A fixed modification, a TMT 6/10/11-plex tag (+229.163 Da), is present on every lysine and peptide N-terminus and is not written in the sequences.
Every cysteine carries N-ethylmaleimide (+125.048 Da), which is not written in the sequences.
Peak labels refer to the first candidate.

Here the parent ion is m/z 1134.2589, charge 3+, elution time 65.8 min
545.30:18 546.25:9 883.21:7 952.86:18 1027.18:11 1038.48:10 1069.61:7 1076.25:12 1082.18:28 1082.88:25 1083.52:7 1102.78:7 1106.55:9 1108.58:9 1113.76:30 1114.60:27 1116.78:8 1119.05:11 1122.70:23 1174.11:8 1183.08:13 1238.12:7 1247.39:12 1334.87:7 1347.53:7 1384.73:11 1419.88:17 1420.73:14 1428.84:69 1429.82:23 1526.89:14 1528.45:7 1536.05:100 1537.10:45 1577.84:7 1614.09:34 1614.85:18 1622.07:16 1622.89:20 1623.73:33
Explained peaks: 545.30: b3, 883.21: b11(2+), 952.86: y23(3+), 1027.18: b14(2+), 1076.25: b25(3+), 1083.52: b15(2+), 1347.53: y12
Candidates:
- VTDYAEEKEIQSSNLETAMSVIGDRR at M+1	about even

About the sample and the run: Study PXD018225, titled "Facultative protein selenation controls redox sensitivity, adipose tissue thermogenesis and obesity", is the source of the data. Sample origin: Mus musculus. The protease here was trypsin. Setup: LTQ Orbitrap Velos, CID. Low-resolution MS/MS; allow 0.5 m/z on fragment masses.